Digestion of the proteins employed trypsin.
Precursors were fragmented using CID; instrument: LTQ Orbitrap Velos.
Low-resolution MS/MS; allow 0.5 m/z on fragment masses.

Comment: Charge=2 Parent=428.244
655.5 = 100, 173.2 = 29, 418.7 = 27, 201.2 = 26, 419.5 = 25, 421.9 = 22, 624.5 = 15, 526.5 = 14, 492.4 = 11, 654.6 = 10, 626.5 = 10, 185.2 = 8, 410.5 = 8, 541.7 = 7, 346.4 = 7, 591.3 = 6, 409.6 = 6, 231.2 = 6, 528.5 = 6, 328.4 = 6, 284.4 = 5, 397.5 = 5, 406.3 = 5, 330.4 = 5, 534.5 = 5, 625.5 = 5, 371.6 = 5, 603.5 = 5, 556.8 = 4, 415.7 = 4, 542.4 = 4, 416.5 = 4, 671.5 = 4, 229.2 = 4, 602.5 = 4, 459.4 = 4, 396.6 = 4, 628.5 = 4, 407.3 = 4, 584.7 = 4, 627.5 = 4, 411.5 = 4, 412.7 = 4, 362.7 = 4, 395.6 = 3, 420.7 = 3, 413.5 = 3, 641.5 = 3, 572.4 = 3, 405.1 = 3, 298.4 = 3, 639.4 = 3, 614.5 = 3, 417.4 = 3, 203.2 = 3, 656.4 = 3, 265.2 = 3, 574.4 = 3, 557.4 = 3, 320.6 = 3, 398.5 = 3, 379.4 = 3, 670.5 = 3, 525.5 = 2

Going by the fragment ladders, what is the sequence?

Neutral precursor mass: 854.473 Da, from m/z 428.244 at charge 2+.

From the C-terminus, the y series, with water plus one proton (19.018) as its origin:
y ion 185.2: +166.2 = a stretch of undetermined residues
y ion 284.4: +99.2 = V
y ion 397.5: +113.1 = L/I
y ion 526.5: +129.0 = E
y ion 655.5: +129.0 = E
The whole peptide (MH+) lies 200.0 above the last y ion, matching a gap that fits A + E, or L/I + S, or T + V (order open)

The b series goes from the N-terminus, and its starting value is a proton (1.007):
b2 201.2: +200.2 = a gap that fits A + E, or L/I + S, or T + V (order open)
b3 330.4: +129.2 = E
b4 459.4: +129.0 = E
b5 572.4: +113.0 = L/I
b6 671.5: +99.1 = V
MH+ - H2O - last b ion: 166.0 = a stretch of undetermined residues

So far the sequence reads <gap 200.2>EELV<gap 166.2>, with masses in place of the unread parts. I and L are not distinguished.

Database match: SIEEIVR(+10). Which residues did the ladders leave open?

200.2 = SI (calculated 200.116)
166.2 = R(+10) (calculated 166.109)
Total: 854.474 Da calculated, 854.473 Da from the precursor.

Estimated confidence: 95%
Ion assignments: [(185.2, "y_1"), (284.4, "y_2"), (397.5, "y_3"), (526.5, "y_4"), (655.5, "y_5"), (201.2, "b_2"), (330.4, "b_3"), (459.4, "b_4"), (572.4, "b_5"), (671.5, "b_6"), (173.2, "a_2"), (656.4, "y_5+i")]